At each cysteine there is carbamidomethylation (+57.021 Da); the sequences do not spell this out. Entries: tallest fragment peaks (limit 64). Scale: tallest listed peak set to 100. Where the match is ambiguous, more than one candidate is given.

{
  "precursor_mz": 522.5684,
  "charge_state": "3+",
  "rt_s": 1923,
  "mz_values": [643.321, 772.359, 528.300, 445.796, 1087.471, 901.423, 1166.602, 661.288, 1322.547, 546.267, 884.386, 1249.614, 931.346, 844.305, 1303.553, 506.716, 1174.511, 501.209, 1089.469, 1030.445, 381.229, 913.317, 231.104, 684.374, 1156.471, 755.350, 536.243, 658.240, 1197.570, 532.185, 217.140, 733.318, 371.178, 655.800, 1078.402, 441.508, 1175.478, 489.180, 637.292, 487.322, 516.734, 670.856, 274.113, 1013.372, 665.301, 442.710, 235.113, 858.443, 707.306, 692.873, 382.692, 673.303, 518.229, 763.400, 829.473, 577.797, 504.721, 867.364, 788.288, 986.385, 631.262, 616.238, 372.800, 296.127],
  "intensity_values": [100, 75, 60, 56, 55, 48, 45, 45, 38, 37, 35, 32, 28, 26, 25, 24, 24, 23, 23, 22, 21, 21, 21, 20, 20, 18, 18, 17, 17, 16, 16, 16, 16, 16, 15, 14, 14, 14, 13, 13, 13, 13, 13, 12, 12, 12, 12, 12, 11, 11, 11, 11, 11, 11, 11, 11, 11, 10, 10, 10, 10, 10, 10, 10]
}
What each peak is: {"y(5)+": 643.321, "y(6)+": 772.359, "y(4)+": 528.300, "y(9)+": 1087.471, "y(7)+": 901.423, "y(11)++": 661.288, "b(11)+": 1322.547, "y(7)-NH3+": 884.386, "y(11)-H2O+": 1303.553, "y(8)-H2O++": 506.716, "y(10)+": 1174.511, "y(8)+": 1030.445, "y(3)+": 381.229, "y(10)-H2O+": 1156.471, "y(6)-NH3+": 755.350, "a(2)+": 217.140, "b(6)+": 665.301}
Candidate: MLFSGEEEDFHPK (confidence 99%)
PTMs: none
Molecular formula: C70H100N16O23S
Share of listed intensity explained: 45%
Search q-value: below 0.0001
Measured neutral mass: 1564.683 Da
Residues whose order the peaks leave open: M1-L2, P12-K13

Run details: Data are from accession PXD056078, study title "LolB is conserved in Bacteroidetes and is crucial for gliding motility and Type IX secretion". Sample from Flavobacterium johnsoniae. enzyme=trypsin. Instrument: timsTOF Pro.